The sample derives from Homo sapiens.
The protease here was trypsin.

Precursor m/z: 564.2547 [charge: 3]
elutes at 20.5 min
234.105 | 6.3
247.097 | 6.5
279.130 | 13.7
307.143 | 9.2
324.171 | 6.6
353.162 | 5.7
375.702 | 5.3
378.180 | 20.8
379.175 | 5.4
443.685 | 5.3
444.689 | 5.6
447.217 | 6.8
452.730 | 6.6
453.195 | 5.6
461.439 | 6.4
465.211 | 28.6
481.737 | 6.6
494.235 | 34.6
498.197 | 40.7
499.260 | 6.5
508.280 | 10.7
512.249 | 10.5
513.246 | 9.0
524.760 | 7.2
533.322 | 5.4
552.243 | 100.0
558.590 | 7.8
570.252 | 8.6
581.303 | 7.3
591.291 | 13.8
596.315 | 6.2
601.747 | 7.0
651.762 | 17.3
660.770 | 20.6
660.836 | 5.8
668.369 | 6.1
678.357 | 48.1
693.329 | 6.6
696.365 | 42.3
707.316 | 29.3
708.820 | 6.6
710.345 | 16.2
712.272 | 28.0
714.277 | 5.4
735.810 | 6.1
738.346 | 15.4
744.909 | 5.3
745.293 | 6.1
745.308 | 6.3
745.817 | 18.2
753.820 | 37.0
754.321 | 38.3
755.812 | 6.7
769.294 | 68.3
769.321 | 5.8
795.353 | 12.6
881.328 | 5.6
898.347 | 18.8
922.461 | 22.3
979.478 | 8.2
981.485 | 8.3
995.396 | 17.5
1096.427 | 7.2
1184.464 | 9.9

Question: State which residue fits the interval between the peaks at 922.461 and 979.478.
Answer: The gap is 57.017, which matches glycine (G), residue mass 57.021.

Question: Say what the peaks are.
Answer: y2 +C(cam)K = 307.143, y3 +A = 378.180, y4 +S = 465.211, y5 +S = 552.243, y6 +C(cam) = 712.272, y7 +G = 769.294, y8 +E = 898.347, y9 +P = 995.396, y9^2 = 498.197, y10 +T = 1096.427, y12^2 +HS = 660.770, y14^2 +SV = 753.820, b5 = 508.280, b7 +ST = 696.365, b9 +PE = 922.461, b10 +G = 979.478, b11^2 +C(cam) = 570.252, y12-H2O^2 = 651.762, y14-NH3^2 = 745.308, b7-H2O = 678.357, b9-H2O^2 = 452.730, a7 = 668.369, y14^2 13C = 754.321

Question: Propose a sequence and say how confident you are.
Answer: AISVHSTPEGC(cam)SSAC(cam)K
Conf.: confident
Also possible: -

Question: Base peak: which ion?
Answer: Ion y5 is the peak at m/z 552.243: the last 5 residues (SSACK), charge 1+.

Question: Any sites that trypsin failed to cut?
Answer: Count: 0.

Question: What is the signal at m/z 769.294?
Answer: Peak m/z 769.294 -> y7: the last 7 residues (GCSSACK), charge 1+.